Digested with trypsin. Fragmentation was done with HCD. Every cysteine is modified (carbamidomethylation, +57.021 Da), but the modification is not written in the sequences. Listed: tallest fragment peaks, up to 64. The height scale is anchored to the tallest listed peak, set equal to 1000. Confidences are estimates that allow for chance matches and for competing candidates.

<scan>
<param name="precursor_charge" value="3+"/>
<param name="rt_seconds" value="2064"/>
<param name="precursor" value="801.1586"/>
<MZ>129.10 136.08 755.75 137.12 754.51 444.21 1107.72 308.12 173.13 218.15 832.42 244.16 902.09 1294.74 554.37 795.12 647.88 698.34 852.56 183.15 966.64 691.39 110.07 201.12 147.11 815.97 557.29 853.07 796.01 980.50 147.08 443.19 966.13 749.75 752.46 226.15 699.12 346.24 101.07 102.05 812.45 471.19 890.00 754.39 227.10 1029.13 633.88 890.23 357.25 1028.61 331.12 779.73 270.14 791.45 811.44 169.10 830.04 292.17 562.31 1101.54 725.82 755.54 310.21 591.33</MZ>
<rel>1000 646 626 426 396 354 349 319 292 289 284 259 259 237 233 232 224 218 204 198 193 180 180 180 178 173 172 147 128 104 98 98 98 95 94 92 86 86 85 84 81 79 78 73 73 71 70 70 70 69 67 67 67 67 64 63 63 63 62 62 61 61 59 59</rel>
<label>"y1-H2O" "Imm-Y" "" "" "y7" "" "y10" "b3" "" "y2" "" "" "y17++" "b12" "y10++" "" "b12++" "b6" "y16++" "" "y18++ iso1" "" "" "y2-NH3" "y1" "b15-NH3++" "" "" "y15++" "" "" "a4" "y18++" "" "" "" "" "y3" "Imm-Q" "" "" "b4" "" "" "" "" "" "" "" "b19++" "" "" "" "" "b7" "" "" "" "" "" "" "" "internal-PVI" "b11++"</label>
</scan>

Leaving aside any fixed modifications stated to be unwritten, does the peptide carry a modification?
No, nothing to report.

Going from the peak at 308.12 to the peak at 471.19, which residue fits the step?
Delta = 163.07; match: tyrosine (Y) (residue mass 163.06).

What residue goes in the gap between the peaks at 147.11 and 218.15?
The separation is 71.04, consistent with alanine (A) at residue mass 71.04.

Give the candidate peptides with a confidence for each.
{"SGYYKVLGKGKLPKQPVIVKAK": "very high"}

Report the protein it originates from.
Large ribosomal subunit protein uL15 (RPL27A, P46776), residues 106 to 127.

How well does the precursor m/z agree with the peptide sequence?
-3.4 ppm, based on a calculated m/z of 801.1613.

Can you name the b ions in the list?
b3, b4, b6, b7, b11, b12 and b19.

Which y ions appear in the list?
y1, y2, y3, y7, y10, y15, y16, y17 and y18.